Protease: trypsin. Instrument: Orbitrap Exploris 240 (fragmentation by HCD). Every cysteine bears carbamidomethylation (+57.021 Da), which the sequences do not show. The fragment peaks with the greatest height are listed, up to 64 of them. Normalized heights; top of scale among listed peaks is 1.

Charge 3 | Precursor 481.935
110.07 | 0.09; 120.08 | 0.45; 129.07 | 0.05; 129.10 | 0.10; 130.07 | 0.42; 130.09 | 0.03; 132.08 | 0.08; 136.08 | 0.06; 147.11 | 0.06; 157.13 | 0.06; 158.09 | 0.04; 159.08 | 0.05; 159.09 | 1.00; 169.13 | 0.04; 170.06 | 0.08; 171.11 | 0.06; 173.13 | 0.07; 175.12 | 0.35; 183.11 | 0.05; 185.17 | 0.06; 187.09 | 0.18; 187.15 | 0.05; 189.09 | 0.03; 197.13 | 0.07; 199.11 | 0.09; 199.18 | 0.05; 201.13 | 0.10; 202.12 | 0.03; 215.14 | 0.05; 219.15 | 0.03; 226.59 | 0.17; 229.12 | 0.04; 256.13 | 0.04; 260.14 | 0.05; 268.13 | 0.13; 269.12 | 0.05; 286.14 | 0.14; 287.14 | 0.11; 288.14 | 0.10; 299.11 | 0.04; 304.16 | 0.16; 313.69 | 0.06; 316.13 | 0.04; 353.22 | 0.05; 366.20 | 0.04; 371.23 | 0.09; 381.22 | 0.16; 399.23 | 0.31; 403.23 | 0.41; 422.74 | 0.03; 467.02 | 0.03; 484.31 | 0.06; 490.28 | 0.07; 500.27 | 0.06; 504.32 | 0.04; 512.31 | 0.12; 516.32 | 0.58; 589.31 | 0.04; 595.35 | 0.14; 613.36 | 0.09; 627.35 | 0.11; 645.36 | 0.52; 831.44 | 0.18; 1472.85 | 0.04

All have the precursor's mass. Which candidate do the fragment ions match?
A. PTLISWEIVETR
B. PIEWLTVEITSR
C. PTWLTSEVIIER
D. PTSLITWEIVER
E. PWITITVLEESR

D, PTSLITWEIVER. For the b and y ions, the match counts are 3 for A, 2 for B, 3 for C, 12 for D and 1 for E.

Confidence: near certain, 99%
Peak annotations: 158.09 y1-NH3; 159.09 imm W; 171.11 a2; 173.13 internal SL-CO; 175.12 y1; 183.11 internal SL-H2O; 187.15 internal IT-CO; 189.09 internal TS; 197.13 internal IT-H2O; 199.11 b2; 201.13 internal SL; 202.12 y3++; 215.14 internal IT; 229.12 internal VE; 260.14 internal TW-CO; 268.13 b3-H2O; 286.14 b3; 287.14 y2-NH3; 288.14 internal TW; 304.16 y2; 316.13 internal WE; 371.23 a4; 381.22 b4-H2O; 399.23 b4; 403.23 y3; 484.31 a5; 512.31 b5; 516.32 y4; 595.35 b6-H2O; 613.36 b6; 627.35 y5-H2O; 645.36 y5; 831.44 y6